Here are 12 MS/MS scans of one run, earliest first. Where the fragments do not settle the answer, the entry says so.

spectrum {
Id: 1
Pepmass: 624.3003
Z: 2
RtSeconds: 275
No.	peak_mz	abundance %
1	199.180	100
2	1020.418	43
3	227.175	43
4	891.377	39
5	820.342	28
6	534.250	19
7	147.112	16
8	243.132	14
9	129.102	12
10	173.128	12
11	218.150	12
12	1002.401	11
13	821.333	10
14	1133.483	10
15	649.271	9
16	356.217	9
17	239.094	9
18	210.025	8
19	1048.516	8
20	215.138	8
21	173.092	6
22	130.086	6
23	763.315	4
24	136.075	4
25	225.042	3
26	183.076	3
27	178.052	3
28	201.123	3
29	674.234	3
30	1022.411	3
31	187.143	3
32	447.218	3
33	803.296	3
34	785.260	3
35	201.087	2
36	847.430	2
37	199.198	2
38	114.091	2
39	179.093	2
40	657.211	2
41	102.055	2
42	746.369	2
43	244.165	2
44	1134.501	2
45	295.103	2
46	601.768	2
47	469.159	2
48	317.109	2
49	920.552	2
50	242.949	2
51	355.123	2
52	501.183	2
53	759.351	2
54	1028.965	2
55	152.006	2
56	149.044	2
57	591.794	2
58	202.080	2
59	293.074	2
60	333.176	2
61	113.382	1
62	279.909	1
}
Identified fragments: [(147.112, "y1"), (218.150, "y2"), (333.176, "y3"), (447.218, "y4"), (534.250, "y5"), (649.271, "y6"), (763.315, "y7"), (820.342, "y8"), (891.377, "y9"), (1020.418, "y10"), (227.175, "b2"), (356.217, "b3"), (129.102, "y1-H2O"), (130.086, "y1-NH3"), (201.123, "y2-NH3"), (1002.401, "y10-H2O"), (199.180, "a2"), (173.092, "EA-CO internal"), (183.076, "EA-H2O internal"), (201.087, "EA internal"), (202.080, "SN internal"), (215.138, "LE-CO internal"), (243.132, "LE internal"), (317.109, "NDS internal"), (102.055, "imm E")]
Best match: ILEAGNDSNDAK picked at isotope +1
Posterior probability: 99%
Elemental formula: C50H83N15O22 | Bond coverage: 10 of 11

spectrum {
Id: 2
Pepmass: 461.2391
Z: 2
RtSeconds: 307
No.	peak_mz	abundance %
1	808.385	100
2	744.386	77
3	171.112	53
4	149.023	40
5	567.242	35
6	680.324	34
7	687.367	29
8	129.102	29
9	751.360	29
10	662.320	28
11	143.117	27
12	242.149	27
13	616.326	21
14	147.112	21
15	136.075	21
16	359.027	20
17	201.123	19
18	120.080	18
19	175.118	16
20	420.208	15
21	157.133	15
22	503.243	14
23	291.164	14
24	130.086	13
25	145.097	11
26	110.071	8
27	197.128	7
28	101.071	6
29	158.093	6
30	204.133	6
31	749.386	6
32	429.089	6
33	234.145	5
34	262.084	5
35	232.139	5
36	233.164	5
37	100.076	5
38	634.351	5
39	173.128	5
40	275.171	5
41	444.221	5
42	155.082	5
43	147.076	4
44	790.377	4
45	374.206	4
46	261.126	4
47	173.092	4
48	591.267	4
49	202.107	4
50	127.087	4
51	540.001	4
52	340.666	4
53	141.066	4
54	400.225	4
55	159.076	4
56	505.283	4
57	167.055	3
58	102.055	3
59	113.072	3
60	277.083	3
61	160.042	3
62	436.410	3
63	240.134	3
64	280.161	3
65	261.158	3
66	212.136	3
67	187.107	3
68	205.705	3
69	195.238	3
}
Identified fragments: [(147.112, "y1"), (234.145, "y2"), (291.164, "y3"), (420.208, "y4"), (567.242, "y5"), (680.324, "y6"), (340.666, "y6++"), (751.360, "y7"), (808.385, "y8"), (171.112, "b2"), (242.149, "b3"), (129.102, "y1-H2O"), (130.086, "y1-NH3"), (503.243, "y5-CH4SO"), (616.326, "y6-CH4SO"), (662.320, "y6-H2O"), (687.367, "y7-CH4SO"), (744.386, "y8-CH4SO"), (790.377, "y8-H2O"), (143.117, "a2"), (261.126, "LM[+15.9949] internal"), (277.083, "M[+15.9949]Q[+0.9840] internal")]
Best match: LGALM[+15.9949]Q[+0.9840]GSK
Posterior probability: 99%
Elemental formula: C38H68N10O14S | Precursor mass error: -0.1 ppm | Bond coverage: 8 of 8

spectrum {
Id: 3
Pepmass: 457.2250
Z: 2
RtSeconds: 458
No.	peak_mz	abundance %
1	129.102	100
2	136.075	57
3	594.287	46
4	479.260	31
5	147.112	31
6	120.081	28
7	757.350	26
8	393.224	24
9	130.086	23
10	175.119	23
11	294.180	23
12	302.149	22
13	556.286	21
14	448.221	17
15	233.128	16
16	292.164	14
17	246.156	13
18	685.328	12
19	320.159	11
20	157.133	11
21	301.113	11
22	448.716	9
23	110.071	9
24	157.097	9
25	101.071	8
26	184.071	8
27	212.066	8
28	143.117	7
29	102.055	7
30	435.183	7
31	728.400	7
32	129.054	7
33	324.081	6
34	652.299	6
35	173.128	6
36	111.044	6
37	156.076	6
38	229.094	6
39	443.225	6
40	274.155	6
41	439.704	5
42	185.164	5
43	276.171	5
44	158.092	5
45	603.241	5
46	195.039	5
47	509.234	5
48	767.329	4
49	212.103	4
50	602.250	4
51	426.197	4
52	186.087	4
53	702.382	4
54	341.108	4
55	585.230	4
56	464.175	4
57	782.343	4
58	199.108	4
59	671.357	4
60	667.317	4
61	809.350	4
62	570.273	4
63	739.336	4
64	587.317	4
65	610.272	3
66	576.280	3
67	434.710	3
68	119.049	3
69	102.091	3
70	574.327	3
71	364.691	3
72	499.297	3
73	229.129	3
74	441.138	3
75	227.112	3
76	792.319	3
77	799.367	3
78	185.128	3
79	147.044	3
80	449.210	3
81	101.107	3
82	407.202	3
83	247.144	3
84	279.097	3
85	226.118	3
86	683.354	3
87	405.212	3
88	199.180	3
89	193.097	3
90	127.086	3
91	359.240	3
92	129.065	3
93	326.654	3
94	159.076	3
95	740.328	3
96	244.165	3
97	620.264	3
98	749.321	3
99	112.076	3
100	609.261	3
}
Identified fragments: [(147.112, "y1"), (294.180, "y2"), (479.260, "y4"), (594.287, "y5"), (757.350, "y6"), (157.097, "b1"), (320.159, "b2"), (435.183, "b3"), (620.264, "b5"), (767.329, "b6"), (130.086, "y1-NH3"), (276.171, "y2-H2O"), (405.212, "y3-NH3"), (576.280, "y5-H2O"), (739.336, "y6-H2O"), (740.328, "y6-NH3"), (302.149, "b2-H2O"), (602.250, "b5-H2O"), (603.241, "b5-NH3"), (749.321, "b6-H2O"), (129.102, "a1"), (292.164, "a2"), (448.221, "precursor-H2O++"), (158.092, "GQ-CO internal"), (186.087, "GQ internal"), (279.097, "YD internal"), (301.113, "DGQ internal"), (464.175, "YDGQ internal"), (101.071, "imm Q"), (101.107, "imm K"), (120.081, "imm F"), (136.075, "imm Y")]
Best match: [+27.9949]-KYDGQFK
Posterior probability: 90%
Elemental formula: C42H60N10O13 | Precursor mass error: +1.4 ppm | Bond coverage: 5 of 6

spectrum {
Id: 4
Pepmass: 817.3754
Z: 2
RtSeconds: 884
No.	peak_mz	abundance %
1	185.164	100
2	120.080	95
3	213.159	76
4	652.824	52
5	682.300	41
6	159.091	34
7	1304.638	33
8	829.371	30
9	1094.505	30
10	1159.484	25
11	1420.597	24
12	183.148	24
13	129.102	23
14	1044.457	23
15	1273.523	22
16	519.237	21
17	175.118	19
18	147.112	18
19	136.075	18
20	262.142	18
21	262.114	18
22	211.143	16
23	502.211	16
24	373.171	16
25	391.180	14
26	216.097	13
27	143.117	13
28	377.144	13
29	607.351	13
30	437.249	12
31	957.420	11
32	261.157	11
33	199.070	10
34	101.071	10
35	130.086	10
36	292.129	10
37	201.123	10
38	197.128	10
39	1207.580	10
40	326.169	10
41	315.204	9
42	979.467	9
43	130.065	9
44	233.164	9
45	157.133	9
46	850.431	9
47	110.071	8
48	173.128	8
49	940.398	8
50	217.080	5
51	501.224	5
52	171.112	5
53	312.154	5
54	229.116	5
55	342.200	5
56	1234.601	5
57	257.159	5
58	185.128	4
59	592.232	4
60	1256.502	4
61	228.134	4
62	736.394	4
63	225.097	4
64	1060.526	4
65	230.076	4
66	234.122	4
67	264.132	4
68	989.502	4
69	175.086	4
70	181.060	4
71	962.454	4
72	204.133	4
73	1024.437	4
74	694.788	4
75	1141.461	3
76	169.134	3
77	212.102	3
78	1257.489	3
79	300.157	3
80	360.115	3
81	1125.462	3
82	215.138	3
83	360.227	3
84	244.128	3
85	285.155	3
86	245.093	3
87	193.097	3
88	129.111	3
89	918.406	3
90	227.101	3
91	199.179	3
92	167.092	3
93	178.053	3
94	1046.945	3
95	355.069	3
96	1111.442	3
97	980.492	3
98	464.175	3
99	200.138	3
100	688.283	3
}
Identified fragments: [(147.112, "y1"), (262.142, "y2"), (391.180, "y3"), (519.237, "y4"), (682.300, "y5"), (829.371, "y6"), (957.420, "y7"), (1044.457, "y8"), (1159.484, "y9"), (1273.523, "y10"), (1420.597, "y11"), (213.159, "b2"), (360.227, "b3"), (129.102, "y1-H2O"), (130.086, "y1-NH3"), (244.128, "y2-H2O"), (373.171, "y3-H2O"), (501.224, "y4-H2O"), (502.211, "y4-NH3"), (940.398, "y7-NH3"), (1141.461, "y9-H2O"), (1256.502, "y10-NH3"), (185.164, "a2"), (216.097, "SQ internal"), (230.076, "ND internal"), (233.164, "LF-CO internal"), (261.157, "LF internal"), (264.132, "YQ-CO internal"), (292.129, "YQ internal"), (377.144, "FND internal"), (464.175, "FNDS internal"), (101.071, "imm Q"), (120.080, "imm F"), (136.075, "imm Y")]
Best match: VLFNDSQFYQEDK picked at isotope +1
Posterior probability: 90%
Elemental formula: C74H105N17O25 | Bond coverage: 11 of 12

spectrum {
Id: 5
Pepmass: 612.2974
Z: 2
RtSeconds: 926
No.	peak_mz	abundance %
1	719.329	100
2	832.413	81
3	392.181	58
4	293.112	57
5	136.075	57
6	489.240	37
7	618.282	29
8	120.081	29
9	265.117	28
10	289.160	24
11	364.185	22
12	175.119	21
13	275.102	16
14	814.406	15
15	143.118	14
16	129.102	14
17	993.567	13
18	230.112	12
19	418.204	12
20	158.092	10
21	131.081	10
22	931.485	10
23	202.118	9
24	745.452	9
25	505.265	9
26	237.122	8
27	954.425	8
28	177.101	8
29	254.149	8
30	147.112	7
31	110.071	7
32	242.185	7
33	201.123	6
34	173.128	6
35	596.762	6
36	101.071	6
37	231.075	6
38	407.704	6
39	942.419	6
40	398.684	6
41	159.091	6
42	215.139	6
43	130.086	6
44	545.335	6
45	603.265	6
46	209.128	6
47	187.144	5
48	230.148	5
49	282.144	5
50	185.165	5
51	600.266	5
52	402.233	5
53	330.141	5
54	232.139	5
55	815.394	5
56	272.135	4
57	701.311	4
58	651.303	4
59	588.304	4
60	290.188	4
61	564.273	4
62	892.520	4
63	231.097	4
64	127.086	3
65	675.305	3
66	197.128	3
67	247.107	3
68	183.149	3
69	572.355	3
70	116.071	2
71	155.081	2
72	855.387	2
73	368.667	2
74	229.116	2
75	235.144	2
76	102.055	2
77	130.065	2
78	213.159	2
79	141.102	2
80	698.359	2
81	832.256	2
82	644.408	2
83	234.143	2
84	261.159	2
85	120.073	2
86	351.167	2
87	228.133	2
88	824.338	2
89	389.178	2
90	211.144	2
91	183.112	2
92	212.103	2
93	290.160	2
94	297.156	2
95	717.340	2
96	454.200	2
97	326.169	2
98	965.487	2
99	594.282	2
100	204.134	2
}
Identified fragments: [(175.119, "y1"), (232.139, "y2"), (289.160, "y3"), (418.204, "y4"), (489.240, "y5"), (618.282, "y6"), (719.329, "y7"), (832.413, "y8"), (931.485, "y9"), (293.112, "b2"), (392.181, "b3"), (505.265, "b4"), (158.092, "y1-NH3"), (272.135, "y3-NH3"), (600.266, "y6-H2O"), (351.167, "y7-H2O++"), (814.406, "y8-H2O"), (815.394, "y8-NH3"), (407.704, "y8-H2O++"), (275.102, "b2-H2O"), (588.304, "b5-H2O"), (717.340, "b6-H2O"), (102.055, "a1"), (265.117, "a2"), (364.185, "a3"), (185.165, "VL-CO internal"), (187.144, "LT-CO internal"), (197.128, "LT-H2O internal"), (213.159, "VL internal"), (215.139, "LT internal"), (231.097, "TE internal"), (136.075, "imm Y")]
Best match: [+27.9949]-TYVLTEAEGGR
Posterior probability: 85%
Elemental formula: C52H82N14O20 | Precursor mass error: -2.2 ppm | Bond coverage: 9 of 10

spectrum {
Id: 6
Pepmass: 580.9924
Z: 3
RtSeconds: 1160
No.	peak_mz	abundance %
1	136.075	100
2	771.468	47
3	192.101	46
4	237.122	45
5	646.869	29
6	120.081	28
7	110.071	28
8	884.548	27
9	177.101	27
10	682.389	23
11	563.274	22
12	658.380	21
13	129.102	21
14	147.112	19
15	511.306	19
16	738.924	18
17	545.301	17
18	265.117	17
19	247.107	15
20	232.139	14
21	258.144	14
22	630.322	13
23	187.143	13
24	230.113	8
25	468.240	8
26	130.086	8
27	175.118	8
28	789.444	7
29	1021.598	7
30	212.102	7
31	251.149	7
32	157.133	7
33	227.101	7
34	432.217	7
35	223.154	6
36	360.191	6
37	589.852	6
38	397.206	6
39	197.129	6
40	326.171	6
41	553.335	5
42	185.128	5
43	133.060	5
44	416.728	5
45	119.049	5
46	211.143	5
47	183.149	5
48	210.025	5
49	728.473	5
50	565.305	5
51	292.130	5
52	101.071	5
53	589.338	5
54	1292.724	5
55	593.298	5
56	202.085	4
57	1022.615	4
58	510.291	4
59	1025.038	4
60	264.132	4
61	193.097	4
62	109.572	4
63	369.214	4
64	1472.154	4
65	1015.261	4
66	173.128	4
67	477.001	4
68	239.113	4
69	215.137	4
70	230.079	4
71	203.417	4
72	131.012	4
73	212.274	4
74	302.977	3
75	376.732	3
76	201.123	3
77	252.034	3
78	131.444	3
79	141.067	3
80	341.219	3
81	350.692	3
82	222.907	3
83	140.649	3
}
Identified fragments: [(175.118, "y1"), (232.139, "y2"), (432.217, "y4"), (545.301, "y5"), (658.380, "y6"), (771.468, "y7"), (884.548, "y8"), (1021.598, "y9"), (511.306, "y9++"), (1292.724, "y12"), (646.869, "y12++"), (682.389, "y13++"), (738.924, "y14++"), (789.444, "y15++"), (265.117, "b2"), (247.107, "b2-H2O"), (360.191, "b3-H2O"), (237.122, "a2"), (157.133, "LA-CO internal"), (185.128, "LA internal"), (187.143, "TL-CO internal"), (197.129, "TL-H2O internal"), (215.137, "TL internal"), (223.154, "HI-CO internal"), (251.149, "HI internal"), (110.071, "imm H"), (136.075, "imm Y")]
Best match: YTLAN[+0.9840]GVHIILLAEGR
Posterior probability: 80%

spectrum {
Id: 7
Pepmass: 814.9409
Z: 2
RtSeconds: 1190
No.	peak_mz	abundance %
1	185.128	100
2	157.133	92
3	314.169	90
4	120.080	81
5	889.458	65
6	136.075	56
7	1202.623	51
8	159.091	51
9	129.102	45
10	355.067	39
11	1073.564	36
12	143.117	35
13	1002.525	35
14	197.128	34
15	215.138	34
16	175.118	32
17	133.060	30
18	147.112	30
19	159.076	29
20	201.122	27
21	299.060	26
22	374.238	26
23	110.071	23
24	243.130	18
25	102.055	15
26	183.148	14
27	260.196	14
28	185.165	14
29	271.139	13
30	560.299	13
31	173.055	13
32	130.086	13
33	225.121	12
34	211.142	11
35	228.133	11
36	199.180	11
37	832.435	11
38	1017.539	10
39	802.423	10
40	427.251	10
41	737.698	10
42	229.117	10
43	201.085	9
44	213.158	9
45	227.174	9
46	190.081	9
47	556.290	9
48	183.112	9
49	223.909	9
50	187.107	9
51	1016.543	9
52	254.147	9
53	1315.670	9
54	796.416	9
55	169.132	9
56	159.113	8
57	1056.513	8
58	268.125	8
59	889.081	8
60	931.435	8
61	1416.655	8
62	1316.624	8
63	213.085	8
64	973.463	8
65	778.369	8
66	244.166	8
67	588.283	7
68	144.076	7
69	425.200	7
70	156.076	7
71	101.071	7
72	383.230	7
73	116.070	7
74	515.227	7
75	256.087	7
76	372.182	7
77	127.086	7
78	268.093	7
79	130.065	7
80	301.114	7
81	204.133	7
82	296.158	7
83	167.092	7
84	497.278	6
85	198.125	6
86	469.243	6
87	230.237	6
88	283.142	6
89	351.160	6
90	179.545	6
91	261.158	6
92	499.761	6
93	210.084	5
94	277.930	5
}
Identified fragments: [(147.112, "y1"), (260.196, "y2"), (374.238, "y3"), (560.299, "y4"), (802.423, "y6"), (889.458, "y7"), (1002.525, "y8"), (1073.564, "y9"), (1202.623, "y10"), (185.128, "b2"), (314.169, "b3"), (427.251, "b4"), (556.290, "b5"), (129.102, "y1-H2O"), (130.086, "y1-NH3"), (296.158, "b3-H2O"), (157.133, "a2"), (102.055, "imm E")]
Best match: AIEIEALSEIE[+57.0215]NLK
Posterior probability: 75%

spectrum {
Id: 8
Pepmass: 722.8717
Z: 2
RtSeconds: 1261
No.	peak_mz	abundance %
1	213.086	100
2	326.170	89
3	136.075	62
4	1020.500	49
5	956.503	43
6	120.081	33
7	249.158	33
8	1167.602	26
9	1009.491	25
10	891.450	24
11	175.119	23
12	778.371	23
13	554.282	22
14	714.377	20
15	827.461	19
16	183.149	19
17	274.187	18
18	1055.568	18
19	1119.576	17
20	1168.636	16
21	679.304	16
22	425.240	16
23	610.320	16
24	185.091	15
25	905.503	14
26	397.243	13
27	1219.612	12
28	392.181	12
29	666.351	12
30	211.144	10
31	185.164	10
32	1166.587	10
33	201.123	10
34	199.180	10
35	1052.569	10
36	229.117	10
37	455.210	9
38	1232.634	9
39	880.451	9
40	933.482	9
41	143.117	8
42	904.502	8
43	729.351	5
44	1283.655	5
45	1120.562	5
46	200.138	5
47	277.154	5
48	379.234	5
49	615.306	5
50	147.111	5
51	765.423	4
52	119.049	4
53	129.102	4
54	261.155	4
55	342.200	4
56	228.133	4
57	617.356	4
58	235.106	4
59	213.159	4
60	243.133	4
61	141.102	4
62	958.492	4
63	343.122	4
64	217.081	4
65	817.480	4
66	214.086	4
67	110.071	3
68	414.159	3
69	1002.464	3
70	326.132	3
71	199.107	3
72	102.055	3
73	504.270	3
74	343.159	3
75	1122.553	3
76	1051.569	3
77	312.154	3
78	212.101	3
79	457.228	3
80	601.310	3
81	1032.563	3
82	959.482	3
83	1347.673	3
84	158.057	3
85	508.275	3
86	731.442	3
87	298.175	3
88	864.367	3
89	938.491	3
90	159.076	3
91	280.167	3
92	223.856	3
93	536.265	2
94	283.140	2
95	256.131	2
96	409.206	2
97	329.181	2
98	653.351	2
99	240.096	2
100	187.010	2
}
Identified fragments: [(175.119, "y1"), (274.187, "y2"), (679.304, "y5"), (778.371, "y6"), (891.450, "y7"), (1020.500, "y8"), (1119.576, "y9"), (1232.634, "y10"), (1347.673, "y11"), (213.086, "b2"), (326.170, "b3"), (425.240, "b4"), (554.282, "b5"), (615.306, "y5-CH4SO"), (714.377, "y6-CH4SO"), (827.461, "y7-CH4SO"), (956.503, "y8-CH4SO"), (1055.568, "y9-CH4SO"), (536.265, "b5-H2O"), (185.091, "a2"), (298.175, "a3"), (397.243, "a4"), (342.200, "LVE internal"), (457.228, "DLVE internal"), (102.055, "imm E")]
Best match: PDLVEIVEM[+15.9949]EVR
Posterior probability: 99%
Elemental formula: C62H105N15O22S | Precursor mass error: +0.6 ppm | Bond coverage: 9 of 11

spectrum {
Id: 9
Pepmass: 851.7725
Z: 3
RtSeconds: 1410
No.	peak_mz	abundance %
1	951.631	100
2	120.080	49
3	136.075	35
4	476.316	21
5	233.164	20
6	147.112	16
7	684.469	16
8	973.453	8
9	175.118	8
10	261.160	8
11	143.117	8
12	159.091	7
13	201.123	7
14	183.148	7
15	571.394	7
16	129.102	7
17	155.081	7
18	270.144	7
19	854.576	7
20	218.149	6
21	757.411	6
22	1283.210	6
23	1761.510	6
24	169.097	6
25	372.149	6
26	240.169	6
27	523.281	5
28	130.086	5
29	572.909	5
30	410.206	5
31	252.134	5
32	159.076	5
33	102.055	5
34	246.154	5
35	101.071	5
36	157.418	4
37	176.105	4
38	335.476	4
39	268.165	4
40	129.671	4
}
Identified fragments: [(175.118, "y1"), (246.154, "y2"), (571.394, "y5"), (684.469, "y6"), (854.576, "y8"), (951.631, "y9"), (476.316, "y9++"), (372.149, "b4"), (101.071, "a2"), (155.081, "PG internal"), (169.097, "PA internal"), (201.123, "TV internal"), (268.165, "PGI internal"), (102.055, "imm E"), (136.075, "imm Y")]
Best match: AGENPAATTYM[+15.9949]YDTVPGIILLVAR picked at isotope +1
Posterior probability: 90%
Elemental formula: C114H182N28O36S | Bond coverage: 7 of 23

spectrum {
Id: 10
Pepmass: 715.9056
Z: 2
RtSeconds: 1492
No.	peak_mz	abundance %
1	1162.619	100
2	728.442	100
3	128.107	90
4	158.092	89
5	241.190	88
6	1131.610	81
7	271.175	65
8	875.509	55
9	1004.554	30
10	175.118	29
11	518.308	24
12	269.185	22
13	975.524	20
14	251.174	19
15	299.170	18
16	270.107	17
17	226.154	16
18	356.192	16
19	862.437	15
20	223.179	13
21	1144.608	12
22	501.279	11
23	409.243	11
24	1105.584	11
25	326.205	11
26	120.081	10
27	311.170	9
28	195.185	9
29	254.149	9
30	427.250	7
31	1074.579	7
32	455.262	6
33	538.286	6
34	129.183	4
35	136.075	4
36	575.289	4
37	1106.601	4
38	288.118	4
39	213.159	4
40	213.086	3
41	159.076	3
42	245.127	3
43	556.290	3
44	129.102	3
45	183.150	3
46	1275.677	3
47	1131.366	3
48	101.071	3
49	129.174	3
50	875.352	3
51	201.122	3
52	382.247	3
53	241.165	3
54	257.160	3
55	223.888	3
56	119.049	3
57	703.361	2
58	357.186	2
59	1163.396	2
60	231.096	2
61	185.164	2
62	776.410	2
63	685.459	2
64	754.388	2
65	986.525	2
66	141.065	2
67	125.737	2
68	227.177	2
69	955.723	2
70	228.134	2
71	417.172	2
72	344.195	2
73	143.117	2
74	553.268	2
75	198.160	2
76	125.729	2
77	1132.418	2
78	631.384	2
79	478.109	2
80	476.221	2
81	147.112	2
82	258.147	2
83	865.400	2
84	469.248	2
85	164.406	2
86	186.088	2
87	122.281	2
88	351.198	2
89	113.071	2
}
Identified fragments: [(175.118, "y1"), (518.308, "y4"), (631.384, "y5"), (728.442, "y6"), (875.509, "y7"), (1004.554, "y8"), (1105.584, "y9"), (1162.619, "y10"), (1275.677, "y11"), (269.185, "b2"), (326.205, "b3"), (427.250, "b4"), (556.290, "b5"), (703.361, "b6"), (158.092, "y1-NH3"), (257.160, "y2-NH3"), (501.279, "y4-NH3"), (986.525, "y8-H2O"), (1144.608, "y10-H2O"), (251.174, "b2-H2O"), (409.243, "b4-H2O"), (538.286, "b5-H2O"), (128.107, "a1"), (241.190, "a2"), (141.065, "GT-H2O internal"), (159.076, "GT internal"), (213.086, "TE-H2O internal"), (231.096, "TE internal"), (245.127, "FP internal"), (270.107, "GTE-H2O internal"), (288.118, "GTE internal"), (344.195, "PFV internal"), (455.262, "FPLP internal"), (120.081, "imm F")]
Best match: [+42.0106]-LIGTEFPLPFVR
Posterior probability: 60%

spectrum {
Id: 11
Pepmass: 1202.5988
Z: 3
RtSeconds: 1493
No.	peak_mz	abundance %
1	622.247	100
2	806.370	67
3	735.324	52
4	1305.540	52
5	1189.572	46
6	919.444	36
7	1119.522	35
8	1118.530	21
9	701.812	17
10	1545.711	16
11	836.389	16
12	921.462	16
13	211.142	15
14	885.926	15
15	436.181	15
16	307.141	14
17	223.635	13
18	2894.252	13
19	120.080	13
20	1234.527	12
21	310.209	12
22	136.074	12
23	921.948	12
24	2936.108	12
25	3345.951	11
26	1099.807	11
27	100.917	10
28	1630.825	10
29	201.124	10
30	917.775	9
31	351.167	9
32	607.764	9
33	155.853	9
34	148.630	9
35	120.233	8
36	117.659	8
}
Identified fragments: [(307.141, "y2"), (436.181, "y3"), (622.247, "y5"), (735.324, "y6"), (806.370, "y7"), (919.444, "y8"), (1118.530, "y10"), (1189.572, "y11"), (1234.527, "b10"), (1305.540, "b11"), (701.812, "b12++"), (836.389, "b15++"), (885.926, "b16++"), (921.462, "b17++"), (211.142, "PI internal"), (310.209, "PIV internal"), (120.080, "imm F"), (136.074, "imm Y")]
Best match: IYEANVDHEYAPIVGVAAFNQLAAQLALGEEC[+57.0215]K picked at isotope +2
Posterior probability: 85%
Elemental formula: C161H247N41O51S | Bond coverage: 14 of 32

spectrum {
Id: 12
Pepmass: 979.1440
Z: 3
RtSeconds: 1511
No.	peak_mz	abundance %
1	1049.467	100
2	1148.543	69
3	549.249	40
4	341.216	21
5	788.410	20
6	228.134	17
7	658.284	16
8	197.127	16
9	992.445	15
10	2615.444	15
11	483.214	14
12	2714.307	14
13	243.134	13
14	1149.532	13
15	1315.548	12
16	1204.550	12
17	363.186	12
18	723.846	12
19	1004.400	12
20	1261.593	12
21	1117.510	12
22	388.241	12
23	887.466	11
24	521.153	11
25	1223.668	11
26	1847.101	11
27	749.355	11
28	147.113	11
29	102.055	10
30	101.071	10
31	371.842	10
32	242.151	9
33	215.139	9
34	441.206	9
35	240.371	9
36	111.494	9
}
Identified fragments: [(147.113, "y1"), (363.186, "y3"), (549.249, "y5"), (749.355, "y7"), (992.445, "y9"), (1049.467, "y10"), (1148.543, "y11"), (243.134, "b2"), (1117.510, "b9"), (1204.550, "b10"), (1315.548, "b11-H2O"), (102.055, "a1"), (215.139, "a2"), (228.134, "VQ internal"), (242.151, "LQ internal"), (341.216, "IVQ internal"), (521.153, "M[+15.9949]EED internal"), (101.071, "imm Q")]
Best match: EILQM[+15.9949]EEDLSEIVQLVGQDSLGESEK picked at isotope +1
Posterior probability: 90%
Elemental formula: C123H204N30O50S | Bond coverage: 10 of 25

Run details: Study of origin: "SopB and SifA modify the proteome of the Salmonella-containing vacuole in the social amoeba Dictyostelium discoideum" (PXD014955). Species listed for the study: Dictyostelium discoideum and Salmonella enterica subsp. enterica serovar Typhimurium str. 14028S. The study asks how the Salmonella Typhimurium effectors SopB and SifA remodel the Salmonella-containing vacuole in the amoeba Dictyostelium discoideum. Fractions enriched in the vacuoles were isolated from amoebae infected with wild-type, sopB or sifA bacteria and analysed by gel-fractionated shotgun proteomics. Sample details: fraction: gel slice 6. The enzyme used for digestion was trypsin. The mass spectrometer used was Q Exactive, with HCD as the fragmentation method.